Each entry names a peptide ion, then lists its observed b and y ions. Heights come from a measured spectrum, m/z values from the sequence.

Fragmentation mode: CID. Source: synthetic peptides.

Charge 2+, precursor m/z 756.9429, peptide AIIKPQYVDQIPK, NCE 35
244.166 [12] [y2]
298.213 [3] [b3]
326.213 [1] [b6²⁺]
350.205 [1] [y6²⁺]
357.250 [2] [y3]
407.745 [1] [b7²⁺]
426.307 [2] [b4]
457.279 [1] [b8²⁺]
485.308 [10] [y4]
514.792 [1] [b9²⁺]
523.360 [1] [b5]
544.293 [7] [y9²⁺]
578.822 [1] [b10²⁺]
600.335 [5] [y5]
608.340 [23] [y10²⁺]
635.364 [2] [b11²⁺]
651.419 [2] [b6]
664.882 [15] [y11²⁺]
683.890 [1] [b12²⁺]
699.404 [3] [y6]
721.424 [3] [y12²⁺]
814.482 [3] [b7]
862.467 [4] [y7]
913.551 [5] [b8]
990.525 [2] [y8]
1028.578 [19] [b9]
1087.578 [100] [y9]
1156.636 [6] [b10]
1215.673 [7] [y10]
1269.720 [37] [b11]
1328.757 [2] [y11]
1366.773 [1] [b12]

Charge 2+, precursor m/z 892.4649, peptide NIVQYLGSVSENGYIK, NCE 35
260.197 [2] [y2]
327.203 [7] [b3]
423.260 [3] [y3]
455.237 [5] [y8²⁺]
455.261 [5] [b4]
480.282 [7] [y4]
498.753 [1] [y9²⁺]
527.264 [1] [y10²⁺]
594.325 [15] [y5]
618.325 [16] [b5]
665.338 [1] [y12²⁺]
723.367 [22] [y6]
729.367 [8] [y13²⁺]
731.409 [40] [b6]
778.901 [31] [y14²⁺]
788.430 [13] [b7]
810.399 [100] [y7]
835.443 [1] [y15²⁺]
875.462 [16] [b8]
909.468 [20] [y8]
974.531 [22] [b9]
996.500 [30] [y9]
1053.521 [94] [y10]
1061.563 [12] [b10]
1166.605 [31] [y11]
1190.605 [2] [b11]
1304.648 [5] [b12]
1329.668 [26] [y12]
1361.670 [4] [b13]
1457.727 [17] [y13]
1524.733 [8] [b14]
1556.796 [8] [y14]
1637.817 [9] [b15]

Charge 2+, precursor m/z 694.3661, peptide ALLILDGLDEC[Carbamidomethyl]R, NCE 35
298.213 [34] [b3]
335.150 [17] [y2]
375.166 [1] [y6²⁺]
411.297 [45] [b4]
432.679 [1] [y7²⁺]
464.192 [24] [y3]
489.221 [3] [y8²⁺]
524.381 [40] [b5]
545.763 [9] [y9²⁺]
579.219 [68] [y4]
602.306 [30] [y10²⁺]
639.408 [40] [b6]
658.848 [2] [y11²⁺]
749.325 [74] [y6]
809.513 [43] [b8]
864.352 [98] [y7]
924.540 [14] [b9]
977.436 [100] [y8]
1053.583 [14] [b10]
1090.520 [32] [y9]
1203.604 [7] [y10]
1213.613 [5] [b11]

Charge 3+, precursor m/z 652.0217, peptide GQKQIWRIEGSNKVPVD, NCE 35
186.087 [1] [b2]
233.113 [1] [y2]
278.166 [1] [b5²⁺]
279.168 [1] [y5²⁺]
314.182 [2] [b3]
330.166 [22] [y3]
336.190 [1] [y6²⁺]
371.206 [1] [b6²⁺]
408.217 [1] [y8²⁺]
429.234 [3] [y4]
442.241 [4] [b4]
449.256 [10] [b7²⁺]
505.798 [3] [b8²⁺]
529.280 [3] [y10²⁺]
555.325 [4] [b5]
557.329 [5] [y5]
570.320 [11] [b9²⁺]
598.830 [21] [b10²⁺]
607.330 [21] [y11²⁺]
642.346 [20] [b11²⁺]
671.372 [2] [y6]
699.368 [3] [b12²⁺]
700.370 [14] [y12²⁺]
741.404 [5] [b6]
756.912 [16] [y13²⁺]
758.404 [5] [y7]
763.415 [19] [b13²⁺]
812.950 [100] [b14²⁺]
815.426 [7] [y8]
820.941 [25] [y14²⁺]
861.476 [3] [b15²⁺]
884.989 [17] [y15²⁺]
897.505 [2] [b7]
911.010 [7] [b16²⁺]
944.468 [2] [y9]
1010.589 [1] [b8]
1057.552 [2] [y10]
1139.632 [1] [b9]
1196.653 [1] [b10]
1213.654 [1] [y11]
1283.686 [1] [b11]
1397.728 [1] [b12]
1399.733 [1] [y12]

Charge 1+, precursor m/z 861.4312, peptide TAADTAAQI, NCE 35
244.129 [1] [b3]
260.160 [2] [y2]
331.198 [2] [y3]
359.156 [12] [b4]
402.235 [4] [y4]
460.204 [7] [b5]
503.282 [9] [y5]
531.241 [44] [b6]
602.278 [82] [b7]
618.309 [6] [y6]
689.346 [16] [y7]
730.337 [100] [b8]
760.384 [1] [y8]

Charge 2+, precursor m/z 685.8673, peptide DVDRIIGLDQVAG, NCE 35
215.103 [1] [b2]
246.145 [1] [y3]
330.130 [1] [b3]
374.203 [3] [y4]
385.214 [1] [b7²⁺]
486.231 [1] [b4]
489.230 [33] [y5]
499.269 [2] [b9²⁺]
521.306 [1] [y10²⁺]
563.299 [12] [b10²⁺]
578.820 [2] [y11²⁺]
599.315 [29] [b5]
602.314 [3] [y6]
612.833 [100] [b11²⁺]
628.354 [1] [y12²⁺]
648.351 [94] [b12²⁺]
659.336 [28] [y7]
712.399 [52] [b6]
769.420 [5] [b7]
772.420 [8] [y8]
882.504 [94] [b8]
885.504 [1] [y9]
997.531 [9] [b9]
1041.605 [1] [y10]
1125.590 [9] [b10]
1156.632 [1] [y11]
1224.658 [4] [b11]

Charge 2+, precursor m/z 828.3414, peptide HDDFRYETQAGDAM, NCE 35
253.093 [3] [b2]
336.122 [1] [y3]
368.120 [8] [b3]
393.144 [1] [y4]
464.181 [6] [y5]
482.201 [3] [b7²⁺]
515.188 [12] [b4]
532.725 [5] [b8²⁺]
571.251 [1] [y10²⁺]
592.240 [8] [y6]
596.755 [11] [b9²⁺]
632.273 [22] [b10²⁺]
660.784 [5] [b11²⁺]
671.290 [10] [b5]
693.287 [5] [y7]
702.298 [4] [y12²⁺]
718.297 [100] [b12²⁺]
753.816 [98] [b13²⁺]
963.396 [12] [b7]
985.393 [1] [y9]
1064.443 [5] [b8]
1141.494 [3] [y10]
1192.502 [14] [b9]
1263.539 [3] [b10]
1288.563 [14] [y11]
1320.560 [3] [b11]
1403.590 [10] [y12]
1506.624 [1] [b13]
1518.617 [4] [y13]

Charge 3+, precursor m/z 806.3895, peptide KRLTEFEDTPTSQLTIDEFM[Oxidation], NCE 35
250.171 [1] [b4²⁺]
285.203 [1] [b2]
313.122 [7] [y2]
388.227 [1] [b6²⁺]
398.287 [1] [b3]
442.164 [1] [y3]
452.748 [4] [b7²⁺]
499.335 [1] [b4]
510.261 [11] [b8²⁺]
557.191 [7] [y4]
560.785 [28] [b9²⁺]
609.312 [2] [b10²⁺]
628.378 [2] [b5]
659.836 [6] [b11²⁺]
670.275 [4] [y5]
703.352 [7] [b12²⁺]
767.381 [13] [b13²⁺]
771.323 [8] [y6]
775.446 [2] [b6]
823.923 [21] [b14²⁺]
874.447 [13] [b15²⁺]
884.407 [5] [y7]
904.489 [1] [b7]
930.989 [32] [b16²⁺]
988.502 [13] [b17²⁺]
1012.466 [2] [y8]
1019.516 [1] [b8]
1053.023 [43] [b18²⁺]
1099.498 [4] [y9]
1120.563 [2] [b9]
1126.558 [100] [b19²⁺]
1145.033 [1] [y19²⁺]
1200.545 [1] [y10]
1297.598 [13] [y11]
1318.664 [1] [b11]
1398.646 [3] [y12]
1513.673 [1] [y13]
1642.715 [1] [y14]
1646.838 [1] [b14]

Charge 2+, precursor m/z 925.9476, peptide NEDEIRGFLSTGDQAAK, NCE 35
289.187 [3] [y3]
359.120 [3] [b3]
389.190 [1] [y8²⁺]
417.246 [30] [y4]
481.222 [2] [b8²⁺]
488.162 [7] [b4]
519.267 [1] [y10²⁺]
532.273 [4] [y5]
581.280 [1] [b10²⁺]
589.294 [11] [y6]
601.246 [3] [b5]
625.828 [3] [y12²⁺]
660.315 [2] [b12²⁺]
682.370 [43] [y13²⁺]
690.342 [15] [y7]
717.828 [3] [b13²⁺]
746.891 [75] [y14²⁺]
757.348 [19] [b6]
777.374 [37] [y8]
781.858 [4] [b14²⁺]
804.405 [51] [y15²⁺]
814.369 [8] [b7]
817.376 [21] [b15²⁺]
852.895 [11] [b16²⁺]
868.926 [6] [y16²⁺]
890.458 [28] [y9]
961.437 [22] [b8]
1037.526 [5] [y10]
1074.521 [67] [b9]
1094.548 [26] [y11]
1161.553 [21] [b10]
1250.649 [11] [y12]
1262.601 [17] [b11]
1319.623 [8] [b12]
1363.733 [7] [y13]
1434.650 [100] [b13]
1492.775 [2] [y14]
1562.708 [15] [b14]
1607.802 [2] [y15]
1633.745 [23] [b15]
1704.782 [23] [b16]

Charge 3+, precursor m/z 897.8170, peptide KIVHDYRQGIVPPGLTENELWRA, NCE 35
297.174 [1] [b5²⁺]
341.255 [1] [b3]
432.235 [1] [y3]
459.227 [1] [y7²⁺]
478.314 [1] [b4]
520.785 [1] [b8²⁺]
545.319 [2] [y4]
549.296 [1] [b9²⁺]
566.293 [1] [y9²⁺]
593.341 [5] [b5]
605.838 [7] [b10²⁺]
643.330 [6] [y11²⁺]
655.372 [38] [b11²⁺]
674.362 [1] [y5]
691.857 [100] [y12²⁺]
703.899 [8] [b12²⁺]
741.391 [3] [y13²⁺]
752.425 [1] [b13²⁺]
756.404 [1] [b6]
780.936 [1] [b14²⁺]
788.405 [3] [y6]
797.933 [1] [y14²⁺]
826.444 [1] [y15²⁺]
837.478 [3] [b15²⁺]
888.002 [1] [b16²⁺]
890.473 [1] [y16²⁺]
912.505 [1] [b7]
917.448 [2] [y7]
952.523 [2] [b17²⁺]
968.524 [1] [y17²⁺]
1009.545 [1] [b18²⁺]
1018.495 [4] [y8]
1040.564 [1] [b8]
1050.055 [18] [y18²⁺]
1074.066 [3] [b19²⁺]
1097.585 [1] [b9]
1107.569 [6] [y19²⁺]
1130.608 [2] [b20²⁺]
1131.579 [2] [y9]
1176.098 [12] [y20²⁺]
1188.601 [3] [y10]
1210.669 [4] [b10]
1223.647 [1] [b21²⁺]
1225.632 [9] [y21²⁺]
1282.174 [3] [y22²⁺]
1285.654 [8] [y11]
1301.698 [1] [b22²⁺]
1309.738 [30] [b11]
1382.706 [22] [y12]
1406.790 [1] [b12]
1481.775 [2] [y13]
1503.843 [1] [b13]
1560.865 [1] [b14]
1594.859 [1] [y14]
1651.880 [1] [y15]
1673.949 [1] [b15]
1779.939 [1] [y16]